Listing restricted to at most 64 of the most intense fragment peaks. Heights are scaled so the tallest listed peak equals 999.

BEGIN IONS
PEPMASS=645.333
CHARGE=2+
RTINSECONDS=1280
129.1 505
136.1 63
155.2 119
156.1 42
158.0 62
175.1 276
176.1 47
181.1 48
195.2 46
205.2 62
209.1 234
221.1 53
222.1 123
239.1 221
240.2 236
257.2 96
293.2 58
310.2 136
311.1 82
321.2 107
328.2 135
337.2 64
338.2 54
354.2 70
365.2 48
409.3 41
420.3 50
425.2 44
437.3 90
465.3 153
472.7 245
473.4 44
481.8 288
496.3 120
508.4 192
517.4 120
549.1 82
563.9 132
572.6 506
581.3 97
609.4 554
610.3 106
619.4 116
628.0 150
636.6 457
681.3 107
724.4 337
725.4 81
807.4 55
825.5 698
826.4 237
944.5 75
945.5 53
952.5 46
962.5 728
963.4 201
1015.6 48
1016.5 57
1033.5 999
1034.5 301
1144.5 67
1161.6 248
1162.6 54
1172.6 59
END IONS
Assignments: y9 (1033.5), y8 (962.5), y7 (825.5), y5 (609.4), parent-18^2+ (636.6), y6 (724.4), y9 M+1 (1034.5), y8^2+ (481.8), y1 (175.1), y10 (1161.6), y8-18^2+ (472.7), y7 M+1 (826.4), b2-17 (240.2), b2-18 (239.1), y8 M+1 (963.4), y9-18^2+ (508.4), b4 (465.3), b3-18 (310.2), b3 (328.2), y9^2+ (517.4), y4 (496.3), y2-17 (321.2), b6 (681.3), y5 M+1 (610.3), y10^2+ (581.3), b2 (257.2), a4 (437.3), y6 M+1 (725.4), y8-18 (944.5), y10-17 (1144.5), Y immonium (136.1), y9-17 (1016.5), y7-18 (807.4), y2 (338.2), y10 M+1 (1162.6), y9-18 (1015.6), b9 (952.5), y3 (409.3)
Sequence: KQAHTDLSAYR (99%)
Mods: none
Chemical formula: C55H88N18O18
Monoisotopic mass: 1288.6524 Da
Explained intensity: 74%
Bonds covered: 10 of 10
From protein: Alanine--tRNA ligase (alaS, A0QWQ4)
Taxon: Mycolicibacterium smegmatis
Residues whose order the peaks leave open: none

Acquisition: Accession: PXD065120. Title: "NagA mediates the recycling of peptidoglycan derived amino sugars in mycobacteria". The sample comes from Mycolicibacterium smegmatis. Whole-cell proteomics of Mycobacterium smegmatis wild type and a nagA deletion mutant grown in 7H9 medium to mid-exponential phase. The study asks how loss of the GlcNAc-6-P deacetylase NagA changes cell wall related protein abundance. Sample conditions: material: whole cells; medium: Middlebrook 7H9; time: mid-exponential phase (OD600 0.8); genotype: nagA deletion mutant. Digested with trypsin. Instrument = Orbitrap Fusion. Low-resolution MS/MS; allow 0.5 m/z on fragment masses.